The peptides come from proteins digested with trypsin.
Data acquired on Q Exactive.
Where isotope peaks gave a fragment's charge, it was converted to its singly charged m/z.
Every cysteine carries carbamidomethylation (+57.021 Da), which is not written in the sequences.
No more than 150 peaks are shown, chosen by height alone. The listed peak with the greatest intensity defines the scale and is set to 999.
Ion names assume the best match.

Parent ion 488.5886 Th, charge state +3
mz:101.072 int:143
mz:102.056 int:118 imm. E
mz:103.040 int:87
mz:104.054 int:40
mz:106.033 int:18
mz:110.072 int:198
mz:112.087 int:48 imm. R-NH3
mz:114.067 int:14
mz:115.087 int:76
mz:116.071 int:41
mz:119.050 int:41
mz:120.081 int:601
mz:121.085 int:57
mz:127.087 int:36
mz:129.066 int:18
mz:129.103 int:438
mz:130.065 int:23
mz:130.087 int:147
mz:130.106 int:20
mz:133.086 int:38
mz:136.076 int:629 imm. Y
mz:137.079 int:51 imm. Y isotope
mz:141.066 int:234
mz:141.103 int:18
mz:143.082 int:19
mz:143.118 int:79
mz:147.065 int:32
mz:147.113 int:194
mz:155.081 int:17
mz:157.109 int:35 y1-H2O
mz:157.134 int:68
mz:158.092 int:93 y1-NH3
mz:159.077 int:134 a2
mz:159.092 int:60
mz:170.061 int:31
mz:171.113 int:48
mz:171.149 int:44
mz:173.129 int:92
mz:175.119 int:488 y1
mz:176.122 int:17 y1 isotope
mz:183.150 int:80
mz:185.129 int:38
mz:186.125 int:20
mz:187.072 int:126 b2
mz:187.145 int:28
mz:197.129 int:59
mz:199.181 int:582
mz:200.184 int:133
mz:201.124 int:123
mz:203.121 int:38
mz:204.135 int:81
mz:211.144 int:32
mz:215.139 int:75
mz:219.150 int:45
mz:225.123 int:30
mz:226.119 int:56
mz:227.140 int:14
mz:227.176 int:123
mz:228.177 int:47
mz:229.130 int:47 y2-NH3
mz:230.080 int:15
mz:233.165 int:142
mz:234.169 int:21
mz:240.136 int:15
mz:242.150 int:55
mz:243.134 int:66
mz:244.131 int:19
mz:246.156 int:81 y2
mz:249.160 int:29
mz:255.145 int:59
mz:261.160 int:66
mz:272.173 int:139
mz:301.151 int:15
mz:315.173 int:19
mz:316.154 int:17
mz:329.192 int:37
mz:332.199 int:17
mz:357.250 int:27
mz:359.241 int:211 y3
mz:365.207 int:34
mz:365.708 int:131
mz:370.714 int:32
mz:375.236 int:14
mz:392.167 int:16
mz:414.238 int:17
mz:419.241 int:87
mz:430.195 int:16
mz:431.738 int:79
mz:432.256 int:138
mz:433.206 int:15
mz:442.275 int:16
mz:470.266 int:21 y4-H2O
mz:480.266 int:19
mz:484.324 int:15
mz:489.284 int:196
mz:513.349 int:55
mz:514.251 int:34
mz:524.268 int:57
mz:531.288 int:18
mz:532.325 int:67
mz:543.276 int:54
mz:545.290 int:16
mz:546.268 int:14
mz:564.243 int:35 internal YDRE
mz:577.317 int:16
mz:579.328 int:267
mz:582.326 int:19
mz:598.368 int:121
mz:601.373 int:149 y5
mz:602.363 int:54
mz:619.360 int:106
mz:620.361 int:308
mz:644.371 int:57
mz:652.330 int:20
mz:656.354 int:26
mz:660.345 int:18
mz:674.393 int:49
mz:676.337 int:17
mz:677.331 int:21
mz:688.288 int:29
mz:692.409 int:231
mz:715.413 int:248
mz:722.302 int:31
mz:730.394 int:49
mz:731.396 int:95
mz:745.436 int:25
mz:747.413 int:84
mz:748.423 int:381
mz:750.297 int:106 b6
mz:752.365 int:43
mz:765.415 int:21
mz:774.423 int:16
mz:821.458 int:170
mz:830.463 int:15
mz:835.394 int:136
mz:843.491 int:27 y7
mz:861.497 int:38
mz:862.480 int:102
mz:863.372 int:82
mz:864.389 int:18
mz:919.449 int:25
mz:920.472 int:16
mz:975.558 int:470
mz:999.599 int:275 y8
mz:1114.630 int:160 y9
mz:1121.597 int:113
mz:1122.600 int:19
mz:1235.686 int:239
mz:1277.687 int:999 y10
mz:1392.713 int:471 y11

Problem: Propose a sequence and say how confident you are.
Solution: ADYDRELLELAR (confidence 0.99)

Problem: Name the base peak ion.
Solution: Peak m/z 1277.687 -> y10: the last 10 residues (YDRELLELAR), charge 1+.

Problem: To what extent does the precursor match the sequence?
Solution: The computed m/z is 488.5878; the error is therefore +1.6 ppm.

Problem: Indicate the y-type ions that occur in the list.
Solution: y1, y2, y3, y5, y7, y8, y9, y10 and y11.